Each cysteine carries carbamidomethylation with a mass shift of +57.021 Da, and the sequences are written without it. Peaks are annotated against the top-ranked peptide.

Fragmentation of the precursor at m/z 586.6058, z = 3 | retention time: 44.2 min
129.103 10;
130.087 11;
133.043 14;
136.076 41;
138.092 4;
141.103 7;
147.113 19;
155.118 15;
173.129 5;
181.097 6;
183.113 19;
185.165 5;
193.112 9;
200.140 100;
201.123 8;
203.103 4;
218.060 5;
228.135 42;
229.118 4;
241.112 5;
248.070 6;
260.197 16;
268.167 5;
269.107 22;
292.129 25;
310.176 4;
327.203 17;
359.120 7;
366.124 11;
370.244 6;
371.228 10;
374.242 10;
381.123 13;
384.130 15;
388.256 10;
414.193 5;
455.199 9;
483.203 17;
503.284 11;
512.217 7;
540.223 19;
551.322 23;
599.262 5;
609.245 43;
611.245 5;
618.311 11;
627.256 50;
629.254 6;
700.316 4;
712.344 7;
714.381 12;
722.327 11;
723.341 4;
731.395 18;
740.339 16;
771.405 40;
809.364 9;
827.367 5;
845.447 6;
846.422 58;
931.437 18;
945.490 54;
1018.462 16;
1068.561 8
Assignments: {"147.11": "y1 +K", "260.20": "y2 +I", "388.26": "y3 +Q", "551.32": "y4 +Y", "714.38": "y5 +Y", "771.41": "y6 +G", "931.44": "y7 +C", "1018.46": "y8 +S", "269.11": "b2 +HM", "384.13": "b3 +D", "483.20": "b4 +V", "540.22": "b5 +G", "627.26": "b6 +S", "740.34": "b7 +L", "827.37": "b8 +S", "414.19": "b8²⁺", "129.10": "y1-H2O", "130.09": "y1-NH3", "370.24": "y3-H2O", "371.23": "y3-NH3", "366.12": "b3-H2O", "609.25": "b6-H2O", "722.33": "b7-H2O", "809.36": "b8-H2O", "241.11": "a2", "599.26": "a6", "712.34": "a7", "173.13": "int. SL-CO", "183.11": "int. SL-H2O", "201.12": "int. SL", "218.06": "int. CG", "248.07": "int. SC", "292.13": "int. YQ", "381.12": "int. CGY", "512.22": "int. GYYQ", "133.04": "Imm-C(cam)", "136.08": "Imm-Y"}
Likeliest peptide: HMDVGSLSCGYYQIK (prob. 99%)
Molecular formula: C76H116N20O24S2
Precursor error: +2.4 ppm
Backbone bonds with an ion: 13 of 14
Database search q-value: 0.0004
Residues whose order the peaks leave open: H1-M2

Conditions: The peptides result from digestion with trypsin. Note that fragmentation was by HCD.